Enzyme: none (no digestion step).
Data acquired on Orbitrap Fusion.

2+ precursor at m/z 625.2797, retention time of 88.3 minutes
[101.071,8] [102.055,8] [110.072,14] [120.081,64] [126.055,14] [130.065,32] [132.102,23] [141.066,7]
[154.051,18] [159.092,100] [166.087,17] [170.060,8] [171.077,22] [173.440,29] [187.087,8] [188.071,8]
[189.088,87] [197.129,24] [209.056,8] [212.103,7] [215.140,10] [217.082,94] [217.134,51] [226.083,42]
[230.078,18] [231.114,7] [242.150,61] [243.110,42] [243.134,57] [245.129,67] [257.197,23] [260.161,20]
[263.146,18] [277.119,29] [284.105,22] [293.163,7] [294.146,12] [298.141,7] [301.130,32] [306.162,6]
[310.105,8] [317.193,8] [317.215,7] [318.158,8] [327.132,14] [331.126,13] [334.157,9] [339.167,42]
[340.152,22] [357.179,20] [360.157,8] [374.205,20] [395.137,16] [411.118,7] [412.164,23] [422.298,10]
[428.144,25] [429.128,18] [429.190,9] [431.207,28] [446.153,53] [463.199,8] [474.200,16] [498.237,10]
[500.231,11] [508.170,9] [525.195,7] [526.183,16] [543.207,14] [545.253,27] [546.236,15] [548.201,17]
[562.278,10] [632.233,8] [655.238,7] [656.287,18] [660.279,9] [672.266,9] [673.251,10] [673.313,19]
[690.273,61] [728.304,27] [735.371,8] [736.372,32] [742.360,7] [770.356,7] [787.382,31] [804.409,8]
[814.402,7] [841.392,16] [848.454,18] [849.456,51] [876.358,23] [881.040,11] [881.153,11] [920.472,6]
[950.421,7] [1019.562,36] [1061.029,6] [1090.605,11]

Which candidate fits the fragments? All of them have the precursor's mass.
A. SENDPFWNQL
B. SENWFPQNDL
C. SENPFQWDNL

Final answer: A, SENDPFWNQL.

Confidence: 99%
Fragment annotation:
y_1: 132.102
y_2: 260.161
y_3: 374.205
y_6: 804.409
b_2: 217.082
b_3: 331.126
b_4: 446.153
b_5: 543.207
b_6: 690.273
b_7: 876.358
y_2-H2O: 242.150
y_2-NH3: 243.134
y_3-NH3: 357.179
y_6-NH3: 787.382
b_4-H2O: 428.144
b_4-NH3: 429.128
b_5-H2O: 525.195
b_5-NH3: 526.183
b_6-H2O: 672.266
b_6-NH3: 673.251
a_2: 189.088
NDP internal: 327.132
DPF internal: 360.157
WNQ internal: 429.190
PFW internal: 431.207
NDPF internal: 474.200
PFWN internal: 545.253
DPFW internal: 546.236
PFWNQ internal: 673.313
immonium Q: 101.071
immonium E: 102.055
immonium F: 120.081
immonium W: 159.092